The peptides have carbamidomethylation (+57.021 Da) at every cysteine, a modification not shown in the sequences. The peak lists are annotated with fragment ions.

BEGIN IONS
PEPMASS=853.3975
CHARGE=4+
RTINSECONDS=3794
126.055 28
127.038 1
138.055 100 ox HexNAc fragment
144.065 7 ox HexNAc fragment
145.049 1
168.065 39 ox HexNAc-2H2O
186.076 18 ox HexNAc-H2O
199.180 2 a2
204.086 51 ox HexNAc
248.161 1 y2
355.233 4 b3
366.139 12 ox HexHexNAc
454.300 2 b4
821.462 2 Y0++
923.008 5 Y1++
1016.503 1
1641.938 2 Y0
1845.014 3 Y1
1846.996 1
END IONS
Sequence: LLQVVYLHSNNITK, glycosylated (about 1769 Da of glycan, composition uncertain) [highly likely]
Observed mass: 3409.561 Da

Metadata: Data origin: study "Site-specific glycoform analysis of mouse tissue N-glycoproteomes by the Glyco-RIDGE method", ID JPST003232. Biological source: Mus musculus. Experimental condition: material: stomach. Cleaved with trypsin. The data come from LTQ Orbitrap Velos.